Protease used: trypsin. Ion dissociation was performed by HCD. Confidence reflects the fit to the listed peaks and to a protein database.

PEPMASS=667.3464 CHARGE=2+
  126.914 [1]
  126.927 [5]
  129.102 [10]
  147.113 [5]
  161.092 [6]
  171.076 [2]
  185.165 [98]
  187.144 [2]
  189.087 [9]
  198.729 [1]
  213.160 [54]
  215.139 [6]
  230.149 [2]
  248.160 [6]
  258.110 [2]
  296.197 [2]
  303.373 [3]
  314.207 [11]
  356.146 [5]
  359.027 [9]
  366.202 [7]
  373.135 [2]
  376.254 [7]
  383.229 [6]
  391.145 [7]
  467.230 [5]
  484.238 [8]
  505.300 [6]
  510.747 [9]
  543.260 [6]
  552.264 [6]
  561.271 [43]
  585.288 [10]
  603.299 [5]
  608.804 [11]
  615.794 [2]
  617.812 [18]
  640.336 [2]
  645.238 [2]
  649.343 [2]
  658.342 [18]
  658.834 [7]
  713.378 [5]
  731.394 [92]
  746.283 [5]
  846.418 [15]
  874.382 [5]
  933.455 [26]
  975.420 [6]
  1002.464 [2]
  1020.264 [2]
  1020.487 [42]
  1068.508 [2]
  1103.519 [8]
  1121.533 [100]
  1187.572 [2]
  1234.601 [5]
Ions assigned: {"y1 +K": 147.113, "y2 +T": 248.160, "y3 +K": 376.254, "y4 +E": 505.300, "y6 +PE": 731.394, "y6²⁺": 366.202, "y7 +D": 846.418, "y8 +S": 933.455, "y8²⁺": 467.230, "y9 +S": 1020.487, "y9²⁺": 510.747, "y10 +T": 1121.533, "y10²⁺": 561.271, "y11²⁺ +L": 617.812, "b2 +VL": 213.160, "b3 +T": 314.207, "b6 +SSD": 603.299, "b11": 1187.572, "y1-H2O": 129.102, "y2-H2O": 230.149, "y6-H2O": 713.378, "y9-H2O": 1002.464, "y10-H2O": 1103.519, "y10-H2O²⁺": 552.264, "y11-H2O²⁺": 608.804, "b3-H2O": 296.197, "b4-H2O": 383.229, "b6-H2O": 585.288, "a2": 185.165, "precursor-H2O²⁺": 658.342, "precursor-NH3²⁺": 658.834, "internal TS-CO": 161.092, "internal TS-H2O": 171.076, "internal LT-CO": 187.144, "internal TS": 189.087, "internal LT": 215.139, "internal PEE": 356.146, "internal TSSD": 391.145, "internal PEEK": 484.238}
Possible peptides: {"VLTSSDPEEKTK": "confident"}
Modified residues: none | Formula: C56H96N14O23 | Explained intensity: 92% | Cleavages seen: 10 of 11 | Neutral mass: 1332.678 Da | Order taken from the database: P7-E8